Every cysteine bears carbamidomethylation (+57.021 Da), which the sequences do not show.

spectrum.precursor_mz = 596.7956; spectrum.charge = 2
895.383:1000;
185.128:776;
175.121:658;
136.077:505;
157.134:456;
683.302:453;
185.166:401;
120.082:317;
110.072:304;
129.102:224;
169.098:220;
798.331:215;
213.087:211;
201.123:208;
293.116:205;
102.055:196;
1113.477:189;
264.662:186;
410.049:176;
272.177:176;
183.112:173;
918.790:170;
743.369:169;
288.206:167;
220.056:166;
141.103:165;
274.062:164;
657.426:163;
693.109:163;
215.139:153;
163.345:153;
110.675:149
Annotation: {"175.121": "y1", "683.302": "y5", "798.331": "y6", "895.383": "y7", "185.128": "b2", "157.134": "a2", "213.087": "int(PD)", "293.116": "int(EY)", "102.055": "imm E", "136.077": "imm Y"}
Peptide call: IAIPDTEYDR
Conf.: 0.99
Next best: none close
Mods: none
Molecular formula: C52H81N13O19
Explained intensity: 52%
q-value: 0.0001
Protein: Uncharacterized protein Rv0250c (Rv0250c, O53672)
Protein's organism: Mycobacterium tuberculosis
Stretches of unproven order: I1-A2, T6-D9

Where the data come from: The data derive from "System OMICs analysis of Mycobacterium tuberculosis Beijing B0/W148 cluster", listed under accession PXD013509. Organism: Mycobacterium tuberculosis. The sample: material: cells; medium: Middlebrook 7H9 with OADC; extract: whole-cell lysate, in-gel trypsin digest. The digest was prepared with trypsin. The peptides were measured on Q Exactive.